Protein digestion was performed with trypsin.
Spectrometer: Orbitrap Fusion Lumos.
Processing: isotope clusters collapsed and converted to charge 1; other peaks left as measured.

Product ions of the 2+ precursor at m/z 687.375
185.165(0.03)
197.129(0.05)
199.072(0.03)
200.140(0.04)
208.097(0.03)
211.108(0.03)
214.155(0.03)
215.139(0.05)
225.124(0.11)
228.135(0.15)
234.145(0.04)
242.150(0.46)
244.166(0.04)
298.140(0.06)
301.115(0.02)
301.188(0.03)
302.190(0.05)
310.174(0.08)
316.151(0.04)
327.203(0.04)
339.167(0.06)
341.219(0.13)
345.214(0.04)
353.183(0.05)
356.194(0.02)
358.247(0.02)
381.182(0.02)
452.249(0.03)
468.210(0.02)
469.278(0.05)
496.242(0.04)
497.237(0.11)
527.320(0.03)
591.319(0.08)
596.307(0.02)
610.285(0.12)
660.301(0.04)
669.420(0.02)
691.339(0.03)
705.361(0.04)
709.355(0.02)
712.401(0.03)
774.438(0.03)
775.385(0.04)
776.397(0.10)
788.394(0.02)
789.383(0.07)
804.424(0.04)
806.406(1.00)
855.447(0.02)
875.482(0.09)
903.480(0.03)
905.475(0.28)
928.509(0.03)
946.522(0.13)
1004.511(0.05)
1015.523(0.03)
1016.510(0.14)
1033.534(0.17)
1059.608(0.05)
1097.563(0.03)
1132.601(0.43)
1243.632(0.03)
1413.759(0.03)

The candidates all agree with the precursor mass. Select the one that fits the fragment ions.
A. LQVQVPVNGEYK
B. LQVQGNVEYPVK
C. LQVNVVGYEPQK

It's A: LQVQVPVNGEYK.

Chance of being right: 0.99
Ion assignments: y2 (310.174), y4 (496.242), y5 (610.285), y6 (709.355), y7 (806.406), y8 (905.475), y9 (1033.534), y10 (1132.601), b2 (242.150), b3 (341.219), b4 (469.278), y6-H2O (691.339), y7-H2O (788.394), y7-NH3 (789.383), y9-H2O (1015.523), y9-NH3 (1016.510), y11-NH3 (1243.632), b2-NH3 (225.124), b4-NH3 (452.249), a2 (214.155), internal-VP (197.129), internal-QV-CO (200.140), internal-QV (228.135), internal-NGE (301.115), internal-VQV (327.203), internal-QVQ (356.194), internal-PVNGE (497.237), internal-PVNGEY (660.301)